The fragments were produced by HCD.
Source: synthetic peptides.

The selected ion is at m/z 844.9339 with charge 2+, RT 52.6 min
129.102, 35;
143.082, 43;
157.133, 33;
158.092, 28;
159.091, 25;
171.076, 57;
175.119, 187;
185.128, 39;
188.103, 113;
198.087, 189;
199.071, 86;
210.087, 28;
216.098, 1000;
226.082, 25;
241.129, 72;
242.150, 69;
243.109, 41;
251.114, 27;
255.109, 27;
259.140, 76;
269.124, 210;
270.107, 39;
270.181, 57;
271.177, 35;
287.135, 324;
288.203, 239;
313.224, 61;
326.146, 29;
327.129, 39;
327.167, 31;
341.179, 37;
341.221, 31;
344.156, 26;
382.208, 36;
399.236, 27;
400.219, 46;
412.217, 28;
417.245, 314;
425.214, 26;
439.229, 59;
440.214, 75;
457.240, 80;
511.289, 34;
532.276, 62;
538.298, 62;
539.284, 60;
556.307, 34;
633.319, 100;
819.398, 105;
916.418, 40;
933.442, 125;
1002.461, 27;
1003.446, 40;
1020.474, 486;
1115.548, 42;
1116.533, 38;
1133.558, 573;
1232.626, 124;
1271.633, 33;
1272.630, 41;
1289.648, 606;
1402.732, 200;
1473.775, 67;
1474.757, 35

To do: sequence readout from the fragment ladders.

Taking the precursor at m/z 844.9339 with its charge of 2+, we get a neutral mass of 1687.853 Da.

y series from the C-terminal end, starting value H2O + H+ (19.018):
y1 175.119: +156.101 = R
y2 288.203: +113.084 = L/I
y3 417.245: +129.042 = E
y4 532.276: +115.031 = D
y5 633.319: +101.043 = T
y6 819.398: +186.079 = W
y7 933.442: +114.044 = N
y8 1020.474: +87.032 = S
y9 1133.558: +113.084 = L/I
y10 1232.626: +99.068 = V
y11 1289.648: +57.022 = G
y12 1402.732: +113.084 = L/I
y13 1473.775: +71.043 = A
What is left from the last y ion to MH+: 215.09 = a gap (could be N + T, or Q + S, in either order)

b ladder as read from the N-terminus, with a proton (1.007) as the base:
b2 216.098: +215.091 = a gap (could be N + T, or Q + S, in either order)
b3 287.135: +71.037 = A
b4 400.219: +113.084 = L/I
b5 457.240: +57.021 = G
b6 556.307: +99.067 = V
b ion 1272.630: +716.323 = residues left unassigned
From the last b ion up to MH+ less water: 398.22 = residues left unassigned

Together the steps give [215.091]ALGVLSNWTDELR, with each open stretch written as its mass. Read L as L or I.

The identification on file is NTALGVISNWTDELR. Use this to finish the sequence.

215.091: NT, 215.091 by calculation
Peptide mass: 1687.853 Da (calculated).

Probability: 99%
Identified fragments: 216.098 is b2, 1289.648 is y11, 1133.558 is y9, 1020.474 is y8, 287.135 is b3, 417.245 is y3, 288.203 is y2, 269.124 is b3-18, 1402.732 is y12, 198.087 is b2-18, 175.119 is y1, 933.442 is y7, 1232.626 is y10, 188.103 is a2, 819.398 is y6, 633.319 is y5, 199.071 is b2-17, 457.240 is b5, 259.140 is a3, 440.214 is b5-17, 242.150 is int ALG, 1473.775 is y13, 532.276 is y4, 538.298 is b6-18, 539.284 is b6-17, 439.229 is b5-18, 270.181 is int LGV, 400.219 is b4, 1115.548 is y9-18, 1272.630 is b12, 916.418 is y7-17, 1003.446 is y8-17, 270.107 is b3-17, 185.128 is int AL, 1116.533 is y9-17, 382.208 is b4-18, 271.177 is y2-17, 556.307 is b6, 1271.633 is y11-18, 157.133 is int AL-28, 158.092 is y1-17, 399.236 is y3-18, 1002.461 is y8-18, 159.091 is immonium W